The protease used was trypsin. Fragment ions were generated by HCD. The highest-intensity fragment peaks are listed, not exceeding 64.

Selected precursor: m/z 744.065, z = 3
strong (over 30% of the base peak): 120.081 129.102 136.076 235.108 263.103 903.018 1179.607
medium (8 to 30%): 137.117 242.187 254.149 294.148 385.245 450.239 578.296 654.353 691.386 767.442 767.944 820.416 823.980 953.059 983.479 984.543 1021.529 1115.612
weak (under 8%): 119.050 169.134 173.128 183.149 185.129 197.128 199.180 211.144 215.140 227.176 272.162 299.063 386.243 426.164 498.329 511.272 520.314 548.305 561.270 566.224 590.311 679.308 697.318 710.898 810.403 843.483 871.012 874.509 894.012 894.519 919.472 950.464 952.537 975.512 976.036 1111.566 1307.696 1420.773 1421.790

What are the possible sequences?
DFYGTLILKPVYEIQGVM(ox)K
P(correct): 0.99
Other contenders: none

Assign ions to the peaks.
120.081: Imm-F, 129.102: y1-H2O, 136.076: Imm-Y, 169.134: PV-CO internal, 197.128: PV internal, 199.180: LI-CO internal, 215.140: TL internal, 227.176: LI internal, 235.108: a2, 242.187: LK internal, 254.149: GTL-H2O internal, 263.103: b2, 272.162: GTL internal, 294.148: y2, 385.245: GTLI internal, 426.164: b3, 450.239: y4, 561.270: y5-NH3, 566.224: b5-H2O, 578.296: y5, 590.311: y10 2+, 654.353: y11 2+, 679.308: b6-H2O, 691.386: y6, 697.318: b6, 710.898: y12 2+, 767.442: y13 2+, 767.944: y13 2+ isotope, 810.403: b7, 820.416: y7, 823.980: y14 2+, 871.012: y16-CH4SO 2+, 874.509: y15 2+, 894.012: y16-H2O 2+, 894.519: y16-NH3 2+, 903.018: y16 2+, 976.036: y17-NH3 2+, 983.479: y8, 984.543: y17 2+, 1115.612: y10-CH4SO, 1179.607: y10, 1307.696: y11, 1420.773: y12

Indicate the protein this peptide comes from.
Protein THEMIS (THEMIS, Q8N1K5), residues 218 to 236.

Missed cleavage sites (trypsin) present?
Zero.